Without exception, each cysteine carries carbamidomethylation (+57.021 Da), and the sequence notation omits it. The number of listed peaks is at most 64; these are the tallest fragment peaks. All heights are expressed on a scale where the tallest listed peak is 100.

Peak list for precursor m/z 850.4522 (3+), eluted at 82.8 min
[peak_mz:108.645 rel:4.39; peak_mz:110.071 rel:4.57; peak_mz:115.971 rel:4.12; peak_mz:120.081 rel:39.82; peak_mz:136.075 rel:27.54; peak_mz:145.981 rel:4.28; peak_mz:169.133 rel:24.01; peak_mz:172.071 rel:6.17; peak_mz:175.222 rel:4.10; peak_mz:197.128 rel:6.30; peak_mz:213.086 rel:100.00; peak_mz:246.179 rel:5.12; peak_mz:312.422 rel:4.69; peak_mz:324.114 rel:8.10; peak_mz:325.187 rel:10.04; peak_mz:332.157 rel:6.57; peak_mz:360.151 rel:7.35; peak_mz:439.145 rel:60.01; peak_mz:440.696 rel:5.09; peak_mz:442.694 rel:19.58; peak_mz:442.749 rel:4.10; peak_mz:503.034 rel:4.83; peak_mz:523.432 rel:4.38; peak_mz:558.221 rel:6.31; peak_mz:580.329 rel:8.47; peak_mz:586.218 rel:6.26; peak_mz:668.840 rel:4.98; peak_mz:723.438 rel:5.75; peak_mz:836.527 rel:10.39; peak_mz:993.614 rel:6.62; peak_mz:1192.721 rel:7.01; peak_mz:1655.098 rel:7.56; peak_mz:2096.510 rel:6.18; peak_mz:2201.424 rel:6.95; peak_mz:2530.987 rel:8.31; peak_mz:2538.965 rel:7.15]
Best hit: (-17.03)-QDPDFLGNYPVQSLGVLHLNIVK - 90%
Modifications: cyclisation to pyroglutamate on the N-terminus | Formula: C118H181N29O34 | Calculated mass: 2548.3326 Da | Precursor error: +0.9 ppm | Measured neutral mass: 2548.335 Da | Stretches of unproven order: Q1-P3, L6-Q12, S13-V16, H18-I21, V22-K23
Peak annotations:
m/z 439.145: b4+
m/z 120.081: F immonium
m/z 136.075: Y immonium
m/z 836.527: y7+
m/z 324.114: b3+
m/z 360.151: PDF internal
m/z 1192.721: y11+
m/z 586.218: b5+
m/z 723.438: y6+
m/z 246.179: y2+
m/z 110.071: H immonium

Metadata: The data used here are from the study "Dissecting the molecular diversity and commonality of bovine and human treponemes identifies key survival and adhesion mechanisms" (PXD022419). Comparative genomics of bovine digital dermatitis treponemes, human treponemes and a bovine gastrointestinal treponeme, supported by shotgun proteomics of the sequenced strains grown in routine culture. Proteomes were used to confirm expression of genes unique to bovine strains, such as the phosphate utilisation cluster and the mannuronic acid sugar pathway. Experimental condition: material: cell pellet. Cleavage enzyme: trypsin. MS used: Q Exactive.